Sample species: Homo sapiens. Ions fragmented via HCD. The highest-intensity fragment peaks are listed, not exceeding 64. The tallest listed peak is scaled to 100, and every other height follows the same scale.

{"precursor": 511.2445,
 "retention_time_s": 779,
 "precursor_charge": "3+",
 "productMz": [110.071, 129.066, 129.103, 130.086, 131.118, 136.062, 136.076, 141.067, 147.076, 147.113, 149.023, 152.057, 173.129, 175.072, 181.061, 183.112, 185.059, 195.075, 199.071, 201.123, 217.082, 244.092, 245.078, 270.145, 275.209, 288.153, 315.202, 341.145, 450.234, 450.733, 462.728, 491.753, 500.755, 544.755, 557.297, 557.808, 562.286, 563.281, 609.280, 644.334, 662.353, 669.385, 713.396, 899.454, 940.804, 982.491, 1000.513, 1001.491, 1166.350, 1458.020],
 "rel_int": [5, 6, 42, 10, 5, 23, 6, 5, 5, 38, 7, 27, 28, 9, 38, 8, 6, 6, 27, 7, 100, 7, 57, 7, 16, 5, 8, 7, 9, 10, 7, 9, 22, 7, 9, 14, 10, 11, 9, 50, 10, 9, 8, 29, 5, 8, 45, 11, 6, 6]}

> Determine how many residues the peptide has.
Its length is 14 residues.

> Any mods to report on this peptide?
No modifications to list.

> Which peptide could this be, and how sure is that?
DESSLTGESDHVKK
Posterior probability: 0.99
Competing matches: none

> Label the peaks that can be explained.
[(110.071, "immonium H"), (129.103, "y1-H2O"), (130.086, "y1-NH3"), (147.076, "int. SS-CO"), (147.113, "y1"), (173.129, "int. SL-CO"), (175.072, "int. SS"), (183.112, "int. SL-H2O"), (201.123, "int. SL"), (217.082, "a2"), (245.078, "b2"), (275.209, "y2"), (450.234, "y8^2"), (450.733, "y8^2 isotope"), (491.753, "y9-H2O^2"), (500.755, "y9^2"), (557.297, "y10^2"), (644.334, "y12^2"), (713.396, "y6"), (899.454, "y8"), (982.491, "y9-H2O"), (1000.513, "y9")]

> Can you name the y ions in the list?
y1, y2, y6, y8, y9, y10 and y12.

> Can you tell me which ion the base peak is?
m/z 217.082 corresponds to a2, i.e. the first 2 residues (DE), charge 1+, minus CO.